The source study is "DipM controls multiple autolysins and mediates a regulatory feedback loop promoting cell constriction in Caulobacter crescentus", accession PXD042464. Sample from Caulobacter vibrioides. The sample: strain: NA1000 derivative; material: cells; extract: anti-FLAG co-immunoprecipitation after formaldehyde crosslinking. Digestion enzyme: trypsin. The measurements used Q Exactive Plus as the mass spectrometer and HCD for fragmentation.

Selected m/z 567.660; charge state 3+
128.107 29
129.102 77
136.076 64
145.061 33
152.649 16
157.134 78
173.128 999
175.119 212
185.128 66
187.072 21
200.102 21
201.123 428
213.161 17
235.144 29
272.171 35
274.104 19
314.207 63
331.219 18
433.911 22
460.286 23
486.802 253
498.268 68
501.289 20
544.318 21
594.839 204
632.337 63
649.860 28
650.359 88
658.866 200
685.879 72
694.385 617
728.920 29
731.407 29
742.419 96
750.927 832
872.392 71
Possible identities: {"TVIAQTDTKVEALRR": "high"}
Formula: C72H129N23O24
Monoisotopic mass: 1699.9581 Da
Intensity explained: 87%
Protein match: PspA/IM30 family regulatory protein (CCNA_02447, A0A0H3CC43)
Protein positions: 122-136
Residues whose order the peaks leave open: T1-V2, T8-L13
Peaks accounted for: 175.12 (y1), 331.22 (y2), 486.80 (y8++), 544.32 (y9++), 594.84 (y10++), 658.87 (y11++), 694.39 (y12++), 750.93 (y13++), 201.12 (b2), 314.21 (b3), 685.88 (b13++), 649.86 (y11-H2O++), 650.36 (y11-NH3++), 742.42 (y13-NH3++), 173.13 (a2), 157.13 (int. IA-CO), 185.13 (int. IA), 200.10 (int. AQ), 213.16 (int. VI)